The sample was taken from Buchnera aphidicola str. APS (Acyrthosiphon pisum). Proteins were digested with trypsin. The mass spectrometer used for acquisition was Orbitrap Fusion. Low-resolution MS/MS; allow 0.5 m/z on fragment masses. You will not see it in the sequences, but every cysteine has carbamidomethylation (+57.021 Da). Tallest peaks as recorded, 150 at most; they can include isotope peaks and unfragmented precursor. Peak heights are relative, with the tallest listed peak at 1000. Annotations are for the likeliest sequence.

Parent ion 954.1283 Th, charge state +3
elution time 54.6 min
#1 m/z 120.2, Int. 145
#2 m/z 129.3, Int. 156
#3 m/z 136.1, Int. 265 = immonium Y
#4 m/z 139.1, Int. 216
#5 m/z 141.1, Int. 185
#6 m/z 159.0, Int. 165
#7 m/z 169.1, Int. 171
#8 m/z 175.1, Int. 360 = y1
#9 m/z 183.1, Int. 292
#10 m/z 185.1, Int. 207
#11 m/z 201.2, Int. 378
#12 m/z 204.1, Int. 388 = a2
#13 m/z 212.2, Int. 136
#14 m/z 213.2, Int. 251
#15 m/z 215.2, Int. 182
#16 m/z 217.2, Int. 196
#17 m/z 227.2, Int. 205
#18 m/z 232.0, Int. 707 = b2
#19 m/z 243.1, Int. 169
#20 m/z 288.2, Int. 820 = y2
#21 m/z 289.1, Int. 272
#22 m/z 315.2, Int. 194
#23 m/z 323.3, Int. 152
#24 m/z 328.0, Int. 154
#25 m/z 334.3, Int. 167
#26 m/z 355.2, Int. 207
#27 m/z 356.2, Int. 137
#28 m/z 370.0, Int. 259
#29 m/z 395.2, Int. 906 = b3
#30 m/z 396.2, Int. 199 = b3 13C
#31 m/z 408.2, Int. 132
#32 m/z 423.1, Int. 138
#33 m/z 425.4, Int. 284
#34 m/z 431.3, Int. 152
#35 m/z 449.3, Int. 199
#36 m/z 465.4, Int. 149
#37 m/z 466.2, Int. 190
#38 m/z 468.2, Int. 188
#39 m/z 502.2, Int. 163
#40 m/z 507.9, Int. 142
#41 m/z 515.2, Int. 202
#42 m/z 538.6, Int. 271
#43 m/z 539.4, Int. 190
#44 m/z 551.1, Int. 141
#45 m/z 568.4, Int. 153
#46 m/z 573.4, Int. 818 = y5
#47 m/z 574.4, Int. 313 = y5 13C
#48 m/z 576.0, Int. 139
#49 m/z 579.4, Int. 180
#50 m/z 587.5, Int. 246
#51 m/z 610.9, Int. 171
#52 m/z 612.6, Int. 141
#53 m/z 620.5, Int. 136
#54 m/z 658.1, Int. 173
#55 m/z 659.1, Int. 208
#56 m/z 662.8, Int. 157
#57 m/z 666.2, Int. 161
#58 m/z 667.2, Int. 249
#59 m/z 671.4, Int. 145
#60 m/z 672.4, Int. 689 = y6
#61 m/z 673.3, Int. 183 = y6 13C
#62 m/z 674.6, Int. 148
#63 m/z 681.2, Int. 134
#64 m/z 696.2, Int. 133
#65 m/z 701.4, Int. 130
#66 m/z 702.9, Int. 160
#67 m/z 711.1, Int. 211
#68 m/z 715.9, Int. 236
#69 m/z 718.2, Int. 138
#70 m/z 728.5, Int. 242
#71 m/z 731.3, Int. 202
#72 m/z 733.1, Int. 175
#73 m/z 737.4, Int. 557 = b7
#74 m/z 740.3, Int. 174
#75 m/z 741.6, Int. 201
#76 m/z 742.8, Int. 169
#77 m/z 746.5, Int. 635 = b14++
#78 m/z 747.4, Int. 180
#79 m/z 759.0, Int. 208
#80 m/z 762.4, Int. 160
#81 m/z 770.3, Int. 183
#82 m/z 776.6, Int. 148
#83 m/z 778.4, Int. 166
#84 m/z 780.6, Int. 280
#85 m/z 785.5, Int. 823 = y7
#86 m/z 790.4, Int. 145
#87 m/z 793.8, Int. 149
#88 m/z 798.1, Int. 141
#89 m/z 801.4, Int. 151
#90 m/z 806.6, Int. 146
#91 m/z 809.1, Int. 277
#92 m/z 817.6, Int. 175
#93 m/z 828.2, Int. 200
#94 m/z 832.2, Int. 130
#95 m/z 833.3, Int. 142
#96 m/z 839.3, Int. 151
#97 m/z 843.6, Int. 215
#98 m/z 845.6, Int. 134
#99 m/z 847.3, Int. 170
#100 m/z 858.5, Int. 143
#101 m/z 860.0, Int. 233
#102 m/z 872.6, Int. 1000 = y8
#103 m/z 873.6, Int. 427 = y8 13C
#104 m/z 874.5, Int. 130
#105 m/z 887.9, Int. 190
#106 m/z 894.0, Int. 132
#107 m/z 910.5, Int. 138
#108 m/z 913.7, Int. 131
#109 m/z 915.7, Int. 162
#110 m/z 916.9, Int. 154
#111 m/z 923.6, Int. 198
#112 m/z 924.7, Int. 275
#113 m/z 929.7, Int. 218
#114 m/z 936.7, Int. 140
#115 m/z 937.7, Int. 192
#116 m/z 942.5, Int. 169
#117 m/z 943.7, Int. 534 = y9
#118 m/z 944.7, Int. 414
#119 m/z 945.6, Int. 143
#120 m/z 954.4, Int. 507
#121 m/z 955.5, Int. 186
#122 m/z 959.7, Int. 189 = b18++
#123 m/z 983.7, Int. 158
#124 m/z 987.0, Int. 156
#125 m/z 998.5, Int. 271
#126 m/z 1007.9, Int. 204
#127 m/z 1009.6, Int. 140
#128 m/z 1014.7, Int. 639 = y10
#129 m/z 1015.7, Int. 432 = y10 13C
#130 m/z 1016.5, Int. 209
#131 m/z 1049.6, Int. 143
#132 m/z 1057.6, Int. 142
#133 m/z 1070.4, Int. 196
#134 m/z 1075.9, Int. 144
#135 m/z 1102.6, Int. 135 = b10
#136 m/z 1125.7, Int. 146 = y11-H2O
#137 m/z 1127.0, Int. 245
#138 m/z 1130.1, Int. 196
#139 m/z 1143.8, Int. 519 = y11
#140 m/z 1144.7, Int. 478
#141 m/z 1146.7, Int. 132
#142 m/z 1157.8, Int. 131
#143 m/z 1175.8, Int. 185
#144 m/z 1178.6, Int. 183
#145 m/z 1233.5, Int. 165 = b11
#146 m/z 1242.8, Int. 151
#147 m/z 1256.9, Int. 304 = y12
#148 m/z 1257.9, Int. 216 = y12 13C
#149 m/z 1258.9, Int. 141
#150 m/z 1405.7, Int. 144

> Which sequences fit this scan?
- CAYVGDAHNNMGNSLLEAASLVGLDLR (99%)

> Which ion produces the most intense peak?
The m/z 872.6 peak is y8, meaning the last 8 residues (SLVGLDLR), charge 1+.

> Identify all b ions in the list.
b2, b3, b7, b10, b11, b14 and b18.

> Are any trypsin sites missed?
No missed cleavages.

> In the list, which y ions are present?
y1, y2, y5, y6, y7, y8, y9, y10, y11 and y12.